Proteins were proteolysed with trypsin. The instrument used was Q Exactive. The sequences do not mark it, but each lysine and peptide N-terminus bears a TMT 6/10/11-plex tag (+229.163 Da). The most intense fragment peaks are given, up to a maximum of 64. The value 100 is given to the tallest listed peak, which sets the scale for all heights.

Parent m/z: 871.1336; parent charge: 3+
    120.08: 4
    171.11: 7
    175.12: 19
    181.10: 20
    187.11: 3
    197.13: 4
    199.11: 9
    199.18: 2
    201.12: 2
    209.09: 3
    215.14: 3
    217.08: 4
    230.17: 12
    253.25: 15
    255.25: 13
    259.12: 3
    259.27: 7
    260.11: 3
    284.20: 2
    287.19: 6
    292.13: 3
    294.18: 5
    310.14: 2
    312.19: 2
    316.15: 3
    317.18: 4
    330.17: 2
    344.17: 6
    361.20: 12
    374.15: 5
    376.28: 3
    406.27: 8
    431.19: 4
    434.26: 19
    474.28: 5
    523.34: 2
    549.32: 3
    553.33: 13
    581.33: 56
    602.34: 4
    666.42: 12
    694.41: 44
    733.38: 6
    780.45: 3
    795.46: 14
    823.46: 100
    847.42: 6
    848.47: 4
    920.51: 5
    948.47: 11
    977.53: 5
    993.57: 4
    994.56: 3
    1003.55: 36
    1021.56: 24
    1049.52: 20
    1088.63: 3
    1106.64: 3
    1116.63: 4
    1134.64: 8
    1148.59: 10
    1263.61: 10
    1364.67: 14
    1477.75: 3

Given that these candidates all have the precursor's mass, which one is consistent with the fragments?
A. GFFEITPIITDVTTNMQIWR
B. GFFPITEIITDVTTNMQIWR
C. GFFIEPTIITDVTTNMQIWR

Candidate C, GFFIEPTIITDVTTNMQIWR.

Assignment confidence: 99%
Fragment ions: immonium F at 120.08, int(PT-CO) at 171.11, y1 at 175.12, int(PT-H2O) at 181.10, int(TI-H2O) at 197.13, int(PT) at 199.11, int(VT) at 201.12, int(TI) at 215.14, int(TD) at 217.08, intact tag at 230.17, int(MQ) at 260.11, b1 at 287.19, int(PTI-H2O) at 294.18, int(PTI) at 312.19, int(TDV) at 316.15, int(ITD) at 330.17, y2-NH3 at 344.17, y2 at 361.20, int(NMQ) at 374.15, a2 at 406.27, b2 at 434.26, y3 at 474.28, a3 at 553.33, b3 at 581.33, y4 at 602.34, a4 at 666.42, b4 at 694.41, y5 at 733.38, a5 at 795.46, b5 at 823.46, y6 at 847.42, b6 at 920.51, y7 at 948.47, b7-H2O at 1003.55, b7 at 1021.56, y8 at 1049.52, a8 at 1106.64, b8-H2O at 1116.63, b8 at 1134.64, y9 at 1148.59, y10 at 1263.61, y11 at 1364.67, y12 at 1477.75